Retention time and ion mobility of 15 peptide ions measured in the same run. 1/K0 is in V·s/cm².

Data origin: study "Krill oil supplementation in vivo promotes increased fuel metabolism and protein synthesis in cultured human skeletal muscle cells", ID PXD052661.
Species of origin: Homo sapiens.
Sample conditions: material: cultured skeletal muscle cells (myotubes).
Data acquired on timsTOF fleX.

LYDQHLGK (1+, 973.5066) RT 8.8 min; 1/K0 = 1.272
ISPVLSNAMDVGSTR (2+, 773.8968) RT 28.9 min; 1/K0 = 0.973
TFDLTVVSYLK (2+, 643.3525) RT 44.0 min; 1/K0 = 0.886
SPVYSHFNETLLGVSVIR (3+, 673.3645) RT 38.3 min; 1/K0 = 0.877
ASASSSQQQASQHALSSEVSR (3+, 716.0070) RT 10.4 min; 1/K0 = 0.869
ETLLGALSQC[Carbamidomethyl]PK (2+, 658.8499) RT 28.4 min; 1/K0 = 0.906
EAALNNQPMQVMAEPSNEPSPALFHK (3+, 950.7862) RT 33.4 min; 1/K0 = 0.916
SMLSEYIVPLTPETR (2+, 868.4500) RT 43.5 min; 1/K0 = 0.989
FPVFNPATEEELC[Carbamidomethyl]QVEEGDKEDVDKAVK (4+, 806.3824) RT 36.8 min; 1/K0 = 0.916
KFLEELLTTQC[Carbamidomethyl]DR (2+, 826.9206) RT 29.9 min; 1/K0 = 0.976
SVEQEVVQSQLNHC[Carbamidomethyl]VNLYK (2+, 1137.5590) RT 28.3 min; 1/K0 = 1.187
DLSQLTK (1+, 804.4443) RT 16.4 min; 1/K0 = 1.192
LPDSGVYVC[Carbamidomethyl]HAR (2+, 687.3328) RT 14.5 min; 1/K0 = 0.917
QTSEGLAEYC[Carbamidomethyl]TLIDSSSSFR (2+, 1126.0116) RT 39.0 min; 1/K0 = 1.108
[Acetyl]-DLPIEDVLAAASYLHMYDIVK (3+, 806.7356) RT 58.7 min; 1/K0 = 0.982